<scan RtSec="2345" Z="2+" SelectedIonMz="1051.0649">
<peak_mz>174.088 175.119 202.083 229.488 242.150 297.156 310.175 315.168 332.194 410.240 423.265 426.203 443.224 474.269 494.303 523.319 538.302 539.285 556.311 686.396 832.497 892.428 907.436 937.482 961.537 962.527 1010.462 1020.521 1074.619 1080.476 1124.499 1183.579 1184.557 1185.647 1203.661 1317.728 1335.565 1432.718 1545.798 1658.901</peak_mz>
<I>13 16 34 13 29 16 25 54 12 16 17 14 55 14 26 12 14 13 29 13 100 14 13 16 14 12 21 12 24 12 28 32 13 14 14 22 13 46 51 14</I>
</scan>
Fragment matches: 832.497: y8, 443.224: b4, 315.168: b3, 1545.798: y14, 1432.718: y13, 202.083: b2, 556.311: b5, 242.150: int(LQ), 494.303: y4, 310.175: y2, 1074.619: y10, 1317.728: y12, 1010.462: b9-NH3, 423.265: y3, 297.156: b3-H2O, 410.240: int(PAGLA), 1658.901: y15, 1203.661: y11, 538.302: b5-H2O, 426.203: b4-NH3, 1185.647: y11-H2O, 961.537: y9, 174.088: a2, 539.285: b5-NH3
Peptide call: NSLQIIDNELEPAGLAIYK
Confidence: 99%
Modifications: none; Matched intensity: 73%; Cleavages seen: 13 of 18; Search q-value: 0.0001; Precursor neutral mass: 2100.115 Da

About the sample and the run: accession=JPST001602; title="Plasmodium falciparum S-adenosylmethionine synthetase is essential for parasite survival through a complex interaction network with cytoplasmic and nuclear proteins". Sample details: organism: Plasmodium falciparum; strain: NF54; extract: streptavidin pull-down of biotinylated proteins; method: nanoLC-MS/MS Orbitrap Exploris 480 DDA positive mode. The protein sample was treated with trypsin for digestion. Frag. method: HCD.